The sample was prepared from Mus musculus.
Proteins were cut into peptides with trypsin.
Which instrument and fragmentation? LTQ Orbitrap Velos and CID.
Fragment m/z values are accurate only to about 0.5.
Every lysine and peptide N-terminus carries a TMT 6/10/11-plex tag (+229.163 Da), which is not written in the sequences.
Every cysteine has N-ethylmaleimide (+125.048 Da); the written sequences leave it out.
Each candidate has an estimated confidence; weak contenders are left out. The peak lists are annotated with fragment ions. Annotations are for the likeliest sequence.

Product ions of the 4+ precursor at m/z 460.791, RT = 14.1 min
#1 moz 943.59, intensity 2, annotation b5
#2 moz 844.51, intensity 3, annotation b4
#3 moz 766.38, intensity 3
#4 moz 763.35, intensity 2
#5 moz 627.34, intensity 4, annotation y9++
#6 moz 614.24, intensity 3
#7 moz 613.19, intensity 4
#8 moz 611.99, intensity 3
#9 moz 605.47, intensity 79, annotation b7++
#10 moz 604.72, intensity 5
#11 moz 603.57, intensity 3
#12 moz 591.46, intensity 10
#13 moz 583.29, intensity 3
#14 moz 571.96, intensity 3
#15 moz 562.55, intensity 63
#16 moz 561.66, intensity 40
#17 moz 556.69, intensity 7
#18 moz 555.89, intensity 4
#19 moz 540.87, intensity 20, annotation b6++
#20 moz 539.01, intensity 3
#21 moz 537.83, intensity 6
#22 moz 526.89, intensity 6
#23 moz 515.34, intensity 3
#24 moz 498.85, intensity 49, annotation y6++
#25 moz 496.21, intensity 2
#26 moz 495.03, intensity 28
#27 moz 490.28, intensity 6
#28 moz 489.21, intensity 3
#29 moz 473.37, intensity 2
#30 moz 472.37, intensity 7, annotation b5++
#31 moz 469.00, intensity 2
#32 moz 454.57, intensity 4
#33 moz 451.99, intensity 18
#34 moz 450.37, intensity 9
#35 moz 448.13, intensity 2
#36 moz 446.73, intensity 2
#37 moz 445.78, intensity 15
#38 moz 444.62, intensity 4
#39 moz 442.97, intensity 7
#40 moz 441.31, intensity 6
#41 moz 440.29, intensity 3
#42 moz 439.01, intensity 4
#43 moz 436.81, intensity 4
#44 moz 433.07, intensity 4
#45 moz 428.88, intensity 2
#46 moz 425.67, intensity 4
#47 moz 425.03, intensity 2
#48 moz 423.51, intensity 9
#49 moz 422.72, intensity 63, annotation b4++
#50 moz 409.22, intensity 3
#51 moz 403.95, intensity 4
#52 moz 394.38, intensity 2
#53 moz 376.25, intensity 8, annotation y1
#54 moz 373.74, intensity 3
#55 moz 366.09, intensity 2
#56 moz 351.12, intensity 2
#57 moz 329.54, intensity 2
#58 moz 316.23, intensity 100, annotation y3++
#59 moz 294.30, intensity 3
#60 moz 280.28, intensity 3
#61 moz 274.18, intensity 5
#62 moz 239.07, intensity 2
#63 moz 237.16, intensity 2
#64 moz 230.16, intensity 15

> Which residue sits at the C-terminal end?
K = lysine.

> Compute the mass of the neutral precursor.
In daltons, 1839.135, from (m/z − 1.00728) × 4.

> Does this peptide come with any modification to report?
No reportable modification.

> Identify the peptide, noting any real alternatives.
KAADVHEVRK [0.99]

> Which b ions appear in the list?
b4, b5, b6 and b7.

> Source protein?
Pyruvate kinase PKM (Pkm, P52480), residues 247 to 256.

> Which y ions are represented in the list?
y1, y3, y6 and y9.

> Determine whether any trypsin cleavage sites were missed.
2 left uncut: after K1 and R9.